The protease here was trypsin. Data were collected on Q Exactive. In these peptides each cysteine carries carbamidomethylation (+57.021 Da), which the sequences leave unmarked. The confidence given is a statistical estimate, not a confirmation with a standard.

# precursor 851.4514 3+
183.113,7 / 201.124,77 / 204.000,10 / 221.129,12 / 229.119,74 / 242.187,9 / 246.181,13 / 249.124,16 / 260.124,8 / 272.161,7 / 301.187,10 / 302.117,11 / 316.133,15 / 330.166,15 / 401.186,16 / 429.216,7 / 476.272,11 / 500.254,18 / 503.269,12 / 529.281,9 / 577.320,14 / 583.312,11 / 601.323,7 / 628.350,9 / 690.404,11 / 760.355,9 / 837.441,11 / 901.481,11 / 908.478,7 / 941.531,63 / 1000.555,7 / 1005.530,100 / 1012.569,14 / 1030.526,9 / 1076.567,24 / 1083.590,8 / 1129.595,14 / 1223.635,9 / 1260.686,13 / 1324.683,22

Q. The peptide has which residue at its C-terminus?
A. The residue is lysine (K).

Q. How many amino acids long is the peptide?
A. 24 residues long.

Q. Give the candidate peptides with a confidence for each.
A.
#1 VETGTLKPGM(ox)VVTFAPAM(ox)LTTEVK: 0.98

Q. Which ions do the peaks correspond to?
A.
  201.124 a2
  221.129 int TF-CO
  229.119 b2
  242.187 int LK
  246.181 y2
  249.124 int TF
  260.124 int TGT
  272.161 int GTL
  302.117 int PGM(ox)
  316.133 int PAM(ox)
  330.166 b3
  401.186 int PGM(ox)V
  429.216 int PAM(ox)L
  476.272 y4
  500.254 int PGM(ox)VV
  503.269 y9^2
  577.320 y5
  583.312 b6-H2O
  601.323 b6
  690.404 y6
  837.441 y7
  908.478 y8
  941.531 y9-CH4SO
  1005.530 y9
  1012.569 y10-CH4SO
  1030.526 b10
  1076.567 y10
  1083.590 y20^2
  1129.595 b11
  1223.635 y11
  1260.686 y12-CH4SO
  1324.683 y12

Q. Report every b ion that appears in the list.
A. b2, b3, b6, b10 and b11.

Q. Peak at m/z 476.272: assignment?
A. It is y4 at m/z 476.272: the last 4 residues (TEVK), charge 1+.

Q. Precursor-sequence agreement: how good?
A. The expected m/z is 851.4499, making the error +1.8 ppm.

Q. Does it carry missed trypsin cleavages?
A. No, none.